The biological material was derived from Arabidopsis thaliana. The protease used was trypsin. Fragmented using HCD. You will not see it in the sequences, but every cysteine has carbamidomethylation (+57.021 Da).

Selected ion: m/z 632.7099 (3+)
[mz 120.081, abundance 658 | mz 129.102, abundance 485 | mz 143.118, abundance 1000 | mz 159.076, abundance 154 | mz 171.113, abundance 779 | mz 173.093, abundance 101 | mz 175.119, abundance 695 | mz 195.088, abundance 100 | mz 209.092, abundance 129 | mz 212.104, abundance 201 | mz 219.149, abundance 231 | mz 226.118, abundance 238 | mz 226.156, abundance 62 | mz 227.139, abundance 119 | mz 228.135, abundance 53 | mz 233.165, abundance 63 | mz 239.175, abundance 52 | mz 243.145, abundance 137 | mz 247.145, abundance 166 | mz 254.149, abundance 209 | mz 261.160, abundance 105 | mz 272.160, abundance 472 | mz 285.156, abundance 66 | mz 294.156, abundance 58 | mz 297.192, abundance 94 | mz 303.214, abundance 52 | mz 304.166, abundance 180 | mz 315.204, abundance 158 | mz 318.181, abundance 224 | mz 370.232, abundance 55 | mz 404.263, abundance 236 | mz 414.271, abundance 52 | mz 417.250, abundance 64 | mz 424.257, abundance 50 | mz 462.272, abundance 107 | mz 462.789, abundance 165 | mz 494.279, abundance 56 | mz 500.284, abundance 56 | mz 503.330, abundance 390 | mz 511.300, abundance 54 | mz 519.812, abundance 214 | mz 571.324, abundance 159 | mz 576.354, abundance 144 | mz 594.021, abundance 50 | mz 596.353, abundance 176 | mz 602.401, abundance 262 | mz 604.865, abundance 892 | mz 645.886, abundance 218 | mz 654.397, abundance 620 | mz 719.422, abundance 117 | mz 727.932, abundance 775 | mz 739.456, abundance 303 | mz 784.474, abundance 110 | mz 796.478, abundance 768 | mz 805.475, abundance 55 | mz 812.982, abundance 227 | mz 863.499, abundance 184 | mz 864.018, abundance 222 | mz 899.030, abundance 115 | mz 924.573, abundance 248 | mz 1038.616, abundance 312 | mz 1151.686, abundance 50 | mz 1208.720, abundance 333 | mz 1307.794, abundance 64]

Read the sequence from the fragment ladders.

The precursor sits at m/z 632.7099 with charge 3+, so the neutral mass is 1895.108 Da.

y series | from C-terminus | start H2O + H+ (19.018):
y1 175.119: +156.101 = R
y2 303.214: +128.095 = K
y3 404.263: +101.049 = T
y4 503.330: +99.067 = V
y5 602.401: +99.071 = V
y6 739.456: +137.055 = H
y7 796.478: +57.022 = G
y8 924.573: +128.095 = K
y9 1038.616: +114.043 = N
y11 1208.720: +170.104 = possibly A + V, or G + L/I
y12 1307.794: +99.074 = V
Mass difference, last y ion to MH+: 588.32 = a gap (residues unknown)

Starting from a proton (1.007), the b series reads from the N-terminus:
b2 171.113: +170.106 = possibly A + V, or G + L/I
b3 272.160: +101.047 = T

From b 272.160, y 1307.794 and the neutral mass: 317.17 = a gap (residues unknown)

Putting the steps together: [gap 170.106]T[gap 317.17]V[gap 170.104]NKGHVVTKR. This is not a full sequence.

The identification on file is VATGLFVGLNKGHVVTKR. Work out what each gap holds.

The gap of 170.106 is VA, calculated 170.106.
The gap of 317.17 is GLF, calculated 317.174.
The gap of 170.104 is GL, calculated 170.106.
The whole peptide comes to 1895.111 Da, against 1895.108 measured.

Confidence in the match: confident, 99%
Fragment assignments: imm F (120.081); a2 (143.118); int(TG) (159.076); b2 (171.113); int(AT) (173.093); y1 (175.119); int(GH) (195.088); int(FV-CO) (219.149); int(LN) (228.135); int(LF-CO) (233.165); int(NK) (243.145); int(FV) (247.145); b3-H2O (254.149); int(LF) (261.160); b3 (272.160); int(GLN) (285.156); int(GHV) (294.156); y2 (303.214); int(FVG) (304.166); int(GLF) (318.181); y6^2 (370.232); y3 (404.263); int(GLFV) (417.250); b5-H2O (424.257); y8^2 (462.789); y4 (503.330); y9-NH3^2 (511.300); y9^2 (519.812); b6-H2O (571.324); y10^2 (576.354); y11-NH3^2 (596.353); y5 (602.401); y11^2 (604.865); y12-NH3^2 (645.886); y12^2 (654.397); y13-NH3^2 (719.422); y13^2 (727.932); y6 (739.456); y14^2 (784.474); y7 (796.478); y15^2 (812.982); y17^2 (899.030); y8 (924.573); y9 (1038.616); y11 (1208.720); y12 (1307.794)